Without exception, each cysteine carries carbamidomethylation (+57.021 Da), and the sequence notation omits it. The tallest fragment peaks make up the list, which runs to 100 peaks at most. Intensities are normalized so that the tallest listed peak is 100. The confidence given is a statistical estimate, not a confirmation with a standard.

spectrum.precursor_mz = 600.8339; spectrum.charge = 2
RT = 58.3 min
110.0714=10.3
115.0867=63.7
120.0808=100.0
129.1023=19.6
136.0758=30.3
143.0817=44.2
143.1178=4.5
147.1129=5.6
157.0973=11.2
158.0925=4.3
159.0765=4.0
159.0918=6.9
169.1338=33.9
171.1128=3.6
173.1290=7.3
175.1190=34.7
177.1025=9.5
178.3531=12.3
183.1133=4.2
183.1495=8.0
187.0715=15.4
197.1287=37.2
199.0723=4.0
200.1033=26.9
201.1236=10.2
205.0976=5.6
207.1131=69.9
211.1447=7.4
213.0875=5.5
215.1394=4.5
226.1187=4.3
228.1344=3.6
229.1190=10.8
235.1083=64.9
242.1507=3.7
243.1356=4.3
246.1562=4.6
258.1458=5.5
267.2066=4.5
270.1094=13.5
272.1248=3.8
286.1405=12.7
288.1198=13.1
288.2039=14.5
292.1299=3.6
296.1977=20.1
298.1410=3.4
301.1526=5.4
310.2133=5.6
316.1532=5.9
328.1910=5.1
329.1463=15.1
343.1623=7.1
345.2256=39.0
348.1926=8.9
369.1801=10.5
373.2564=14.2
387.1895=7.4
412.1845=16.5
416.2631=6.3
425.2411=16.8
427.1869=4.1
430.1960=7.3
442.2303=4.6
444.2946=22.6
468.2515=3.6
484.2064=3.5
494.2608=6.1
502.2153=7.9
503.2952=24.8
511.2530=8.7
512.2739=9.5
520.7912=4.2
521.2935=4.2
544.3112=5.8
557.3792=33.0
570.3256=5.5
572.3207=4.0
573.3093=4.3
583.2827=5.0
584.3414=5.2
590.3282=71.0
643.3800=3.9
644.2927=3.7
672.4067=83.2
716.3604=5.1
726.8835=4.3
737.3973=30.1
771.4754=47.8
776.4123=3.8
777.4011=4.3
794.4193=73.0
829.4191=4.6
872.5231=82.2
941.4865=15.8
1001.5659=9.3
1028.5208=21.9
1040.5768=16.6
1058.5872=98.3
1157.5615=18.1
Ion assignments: 672.4067 is y6; 872.5231 is y8; 771.4754 is y7; 129.1023 is y1-H2O; 412.1845 is b5-H2O; 329.1463 is b4; 511.2530 is b6-H2O; 430.1960 is b5; 147.1129 is y1; 301.1526 is a4; 328.1910 is y6-NH3++; 572.3207 is y11++
Sequences that fit: {"GAEATVNNLAIK": "85%", "GAAETVNNLAIK": "15%"}
The peaks leave doubt about the order of one residue pair.
PTMs: none
Formula: C51H89N15O18
Explained intensity: 17%
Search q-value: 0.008
Measured neutral mass: 1199.653 Da
Residues the ladder does not order: A2-A4, N7-I11
Likely also present: AYLPVVESFGFSSQLR/3 at m/z 600.65, with 175.1190 is y1; 235.1083 is b2; 288.2039 is y2; 348.1926 is b3; 416.2631 is y3; 503.2952 is y4; 544.3112 is b5; 590.3282 is y5; 643.3800 is b6; 737.3973 is y6; 794.4193 is y7; 941.4865 is y8; 1028.5208 is y9; 1157.5615 is y10

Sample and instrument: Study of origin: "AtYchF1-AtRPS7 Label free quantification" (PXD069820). The sample comes from Arabidopsis thaliana. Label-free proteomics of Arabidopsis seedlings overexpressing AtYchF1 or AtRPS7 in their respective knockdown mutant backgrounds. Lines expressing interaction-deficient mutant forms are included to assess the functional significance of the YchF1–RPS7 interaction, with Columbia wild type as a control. Conditions of this sample: material: whole seedlings; time: 11 days old. The peptides result from digestion with trypsin. Instrument: Orbitrap Fusion Lumos (fragmentation by HCD).